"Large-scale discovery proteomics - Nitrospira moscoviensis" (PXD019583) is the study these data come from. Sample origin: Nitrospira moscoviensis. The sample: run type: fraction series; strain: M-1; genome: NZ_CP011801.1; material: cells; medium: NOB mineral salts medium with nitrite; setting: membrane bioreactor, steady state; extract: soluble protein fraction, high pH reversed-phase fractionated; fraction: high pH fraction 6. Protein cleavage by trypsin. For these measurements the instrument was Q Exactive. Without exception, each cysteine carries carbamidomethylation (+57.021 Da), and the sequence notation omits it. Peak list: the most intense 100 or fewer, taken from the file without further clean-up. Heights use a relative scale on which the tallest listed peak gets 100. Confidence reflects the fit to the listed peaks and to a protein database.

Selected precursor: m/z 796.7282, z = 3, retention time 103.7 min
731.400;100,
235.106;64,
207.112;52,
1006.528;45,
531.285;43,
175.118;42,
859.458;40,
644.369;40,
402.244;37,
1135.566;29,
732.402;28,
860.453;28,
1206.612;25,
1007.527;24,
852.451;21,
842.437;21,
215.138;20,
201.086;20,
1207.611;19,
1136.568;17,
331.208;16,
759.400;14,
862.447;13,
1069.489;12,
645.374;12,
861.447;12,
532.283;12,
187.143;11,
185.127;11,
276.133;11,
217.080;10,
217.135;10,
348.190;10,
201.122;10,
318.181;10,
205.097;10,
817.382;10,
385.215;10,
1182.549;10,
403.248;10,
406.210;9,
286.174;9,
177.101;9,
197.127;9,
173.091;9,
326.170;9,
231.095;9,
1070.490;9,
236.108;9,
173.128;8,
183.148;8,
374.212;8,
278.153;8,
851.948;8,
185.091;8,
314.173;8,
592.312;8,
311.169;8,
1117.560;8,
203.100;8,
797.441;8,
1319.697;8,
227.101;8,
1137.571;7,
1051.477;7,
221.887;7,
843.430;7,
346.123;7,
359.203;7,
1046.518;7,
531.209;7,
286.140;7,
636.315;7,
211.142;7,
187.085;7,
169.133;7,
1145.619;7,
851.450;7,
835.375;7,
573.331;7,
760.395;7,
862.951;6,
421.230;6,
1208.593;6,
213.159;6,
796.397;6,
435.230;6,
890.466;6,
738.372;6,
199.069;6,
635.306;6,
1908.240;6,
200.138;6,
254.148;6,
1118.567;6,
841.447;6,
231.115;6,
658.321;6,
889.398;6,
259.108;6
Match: AYLTGFSEEALAEFQSIEAGVR (99%)
Modifications: none
Theoretical neutral mass: 2387.1645 Da
Explained intensity: 69%
Bonds covered: 13 of 21
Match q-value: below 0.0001
Ions assigned: {"175.118": "y1 +R", "331.208": "y3 +GV", "402.244": "y4 +A", "531.285": "y5 +E", "644.369": "y6 +I", "731.400": "y7 +S", "859.458": "y8 +Q", "1006.528": "y9 +F", "1135.566": "y10 +E", "1206.612": "y11 +A", "1319.697": "y12 +L", "235.106": "b2 +AY", "348.190": "b3 +L", "1069.489": "b10", "1182.549": "b11 +L", "385.215": "y4-NH3", "314.173": "y6-NH3++", "841.447": "y8-H2O", "842.437": "y8-NH3", "421.230": "y8-H2O++", "1117.560": "y10-H2O", "1051.477": "b10-H2O", "207.112": "a2", "173.091": "int(EA-CO)", "173.128": "int(SI-CO)", "177.101": "int(GF-CO)", "185.127": "int(AL)", "187.143": "int(LT-CO)", "197.127": "int(LT-H2O)", "199.069": "int(SE-H2O)", "201.086": "int(EA)", "201.122": "int(SI)", "205.097": "int(GF)", "215.138": "int(LT)", "217.080": "int(SE)", "276.133": "int(FQ)", "346.123": "int(SEE)", "236.108": "b2 iso1", "403.248": "y4 iso1", "532.283": "y5 iso1", "645.374": "y6 iso1", "732.402": "y7 iso1", "1007.527": "y9 iso1", "1070.490": "b10 iso1", "1118.567": "y10-H2O iso1", "1136.568": "y10 iso1", "1137.571": "y10 iso2", "1207.611": "y11 iso1"}